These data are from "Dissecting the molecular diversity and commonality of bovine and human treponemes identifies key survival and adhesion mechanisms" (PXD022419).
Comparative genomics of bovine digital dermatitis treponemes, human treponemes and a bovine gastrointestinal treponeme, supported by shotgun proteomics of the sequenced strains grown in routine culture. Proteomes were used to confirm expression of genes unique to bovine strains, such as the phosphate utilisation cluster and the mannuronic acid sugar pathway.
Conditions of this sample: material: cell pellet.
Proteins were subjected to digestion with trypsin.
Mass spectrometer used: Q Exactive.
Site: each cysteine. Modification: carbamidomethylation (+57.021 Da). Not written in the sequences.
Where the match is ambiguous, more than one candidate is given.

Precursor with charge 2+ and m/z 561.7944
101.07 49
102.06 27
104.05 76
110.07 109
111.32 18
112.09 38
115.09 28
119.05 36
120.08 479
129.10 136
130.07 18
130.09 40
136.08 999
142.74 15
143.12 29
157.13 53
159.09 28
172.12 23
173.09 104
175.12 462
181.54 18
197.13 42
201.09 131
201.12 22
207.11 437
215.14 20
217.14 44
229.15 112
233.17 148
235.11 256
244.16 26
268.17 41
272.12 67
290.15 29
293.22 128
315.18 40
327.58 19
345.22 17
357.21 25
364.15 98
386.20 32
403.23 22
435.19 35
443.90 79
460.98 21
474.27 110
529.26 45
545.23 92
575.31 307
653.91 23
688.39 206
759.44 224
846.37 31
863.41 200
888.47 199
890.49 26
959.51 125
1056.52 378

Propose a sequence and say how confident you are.
YAEAITALDR
Posterior probability: 99%

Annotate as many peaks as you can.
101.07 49 none
102.06 27 imm. E
104.05 76 none
110.07 109 none
111.32 18 none
112.09 38 imm. R-NH3
115.09 28 none
119.05 36 none
120.08 479 none
129.10 136 none
130.07 18 none
130.09 40 none
136.08 999 imm. Y
142.74 15 none
143.12 29 none
157.13 53 none
159.09 28 none
172.12 23 none
173.09 104 int. TA
175.12 462 y1
181.54 18 none
197.13 42 int. IT-H2O
201.09 131 int. AE
201.12 22 none
207.11 437 a2
215.14 20 int. IT
217.14 44 none
229.15 112 none
233.17 148 none
235.11 256 b2
244.16 26 none
268.17 41 none
272.12 67 int. AEA
290.15 29 y2
293.22 128 none
315.18 40 none
327.58 19 none
345.22 17 none
357.21 25 int. AITA
364.15 98 b3
386.20 32 y3-NH3
403.23 22 y3
435.19 35 b4
443.90 79 none
460.98 21 none
474.27 110 y4
529.26 45 none
545.23 92 none
575.31 307 y5
653.91 23 none
688.39 206 y6
759.44 224 y7
846.37 31 none
863.41 200 none
888.47 199 y8
890.49 26 none
959.51 125 y9
1056.52 378 none

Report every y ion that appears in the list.
y1, y2, y3, y4, y5, y6, y7, y8 and y9.